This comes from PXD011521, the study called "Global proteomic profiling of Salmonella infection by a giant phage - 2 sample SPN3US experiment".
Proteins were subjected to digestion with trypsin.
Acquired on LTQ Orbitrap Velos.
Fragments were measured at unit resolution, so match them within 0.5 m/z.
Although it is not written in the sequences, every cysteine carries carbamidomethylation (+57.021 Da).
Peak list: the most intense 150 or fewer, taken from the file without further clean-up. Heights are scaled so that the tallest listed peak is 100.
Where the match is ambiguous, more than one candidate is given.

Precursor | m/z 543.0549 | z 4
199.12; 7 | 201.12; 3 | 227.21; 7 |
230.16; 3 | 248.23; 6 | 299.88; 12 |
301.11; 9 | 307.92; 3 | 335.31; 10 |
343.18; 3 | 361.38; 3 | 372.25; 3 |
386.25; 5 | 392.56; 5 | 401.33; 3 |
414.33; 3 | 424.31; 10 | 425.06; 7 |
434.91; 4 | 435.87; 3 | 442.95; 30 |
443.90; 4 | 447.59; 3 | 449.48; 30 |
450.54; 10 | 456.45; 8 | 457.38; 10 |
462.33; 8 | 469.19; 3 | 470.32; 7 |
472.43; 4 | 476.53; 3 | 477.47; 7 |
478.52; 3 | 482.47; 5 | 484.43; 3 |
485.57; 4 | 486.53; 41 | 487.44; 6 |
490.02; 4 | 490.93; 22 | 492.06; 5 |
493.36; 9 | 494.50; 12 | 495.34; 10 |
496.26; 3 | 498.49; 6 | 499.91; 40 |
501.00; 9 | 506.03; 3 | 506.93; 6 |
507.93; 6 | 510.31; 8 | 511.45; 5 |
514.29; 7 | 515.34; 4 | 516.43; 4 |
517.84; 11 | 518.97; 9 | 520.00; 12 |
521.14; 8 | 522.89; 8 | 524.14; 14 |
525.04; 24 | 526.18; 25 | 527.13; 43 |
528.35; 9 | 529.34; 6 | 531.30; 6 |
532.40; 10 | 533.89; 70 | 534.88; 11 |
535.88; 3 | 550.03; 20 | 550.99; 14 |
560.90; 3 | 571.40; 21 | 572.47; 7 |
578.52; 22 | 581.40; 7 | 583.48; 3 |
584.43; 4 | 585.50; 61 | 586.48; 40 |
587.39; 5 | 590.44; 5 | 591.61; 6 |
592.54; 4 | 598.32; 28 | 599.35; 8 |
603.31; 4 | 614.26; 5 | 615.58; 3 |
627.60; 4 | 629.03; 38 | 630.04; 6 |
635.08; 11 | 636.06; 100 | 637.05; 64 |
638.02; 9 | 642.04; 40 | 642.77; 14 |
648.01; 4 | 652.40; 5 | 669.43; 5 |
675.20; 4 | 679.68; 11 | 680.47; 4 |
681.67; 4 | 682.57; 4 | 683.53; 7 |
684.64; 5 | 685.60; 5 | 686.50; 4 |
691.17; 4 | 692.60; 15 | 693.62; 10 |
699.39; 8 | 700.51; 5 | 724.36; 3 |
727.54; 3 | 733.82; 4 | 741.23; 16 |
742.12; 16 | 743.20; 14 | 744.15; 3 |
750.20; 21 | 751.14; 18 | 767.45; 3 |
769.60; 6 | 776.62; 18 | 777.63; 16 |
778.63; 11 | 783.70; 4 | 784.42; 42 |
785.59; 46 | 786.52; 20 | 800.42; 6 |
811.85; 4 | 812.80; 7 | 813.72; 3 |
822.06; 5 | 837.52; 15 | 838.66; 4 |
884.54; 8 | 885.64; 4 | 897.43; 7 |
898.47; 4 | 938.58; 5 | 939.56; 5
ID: LLDNAAADLTAISGQKP(+15.99)LITK
Conf.: speculative
Fragment assignments:
b_5: 527.13
b_8: 784.42
b_10^2+: 499.91
b_6: 598.32
b_10-H2O^2+: 490.93
y_9^2+: 494.50
b_6 13C: 599.35
b_5-NH3: 510.31
b_9: 897.43
b_2: 227.21
y_2: 248.23
b_7: 669.43
b_9 13C: 898.47